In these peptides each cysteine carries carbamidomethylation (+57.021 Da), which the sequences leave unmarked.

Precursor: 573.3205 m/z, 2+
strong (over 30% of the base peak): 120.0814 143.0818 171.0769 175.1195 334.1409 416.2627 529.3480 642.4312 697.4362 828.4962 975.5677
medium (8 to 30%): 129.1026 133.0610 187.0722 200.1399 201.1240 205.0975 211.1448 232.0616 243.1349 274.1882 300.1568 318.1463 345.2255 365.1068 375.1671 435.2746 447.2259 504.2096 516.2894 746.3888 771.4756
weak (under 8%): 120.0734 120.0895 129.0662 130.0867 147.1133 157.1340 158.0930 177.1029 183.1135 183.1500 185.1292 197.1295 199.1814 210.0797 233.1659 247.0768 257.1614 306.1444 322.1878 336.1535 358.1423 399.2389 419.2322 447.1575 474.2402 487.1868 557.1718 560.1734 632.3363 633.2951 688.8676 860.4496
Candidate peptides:
1) (+42.01)-QFGELLAAVR (0.99)
Chemical formula: C52H84N14O15
Monoisotopic mass: 1144.6241 Da
Mass error: +2.1 ppm
Explained intensity: 76%
Bonds covered: 9 of 9
Neutral mass: 1144.626 Da
Order not shown by the fragments: none
Labelled peaks:
imm F	120.08
a1	143.08
int LA-CO	157.13
y1-NH3	158.09
b1	171.08
y1	175.12
int FG-CO	177.10
int LA	185.13
int GE	187.07
int FG	205.10
int EL	243.13
y2-NH3	257.16
y2	274.19
int GEL	300.16
b2	318.15
int FGE	334.14
y3	345.23
b3-NH3	358.14
b3	375.17
y4-NH3	399.24
y4	416.26
int FGEL	447.23
b4-NH3	487.19
b4	504.21
y5	529.35
y6	642.43
y7	771.48
y8	828.50
y9	975.57

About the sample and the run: Organism of origin: Homo sapiens. Protein digestion was performed with trypsin. Peptide fragmentation: HCD.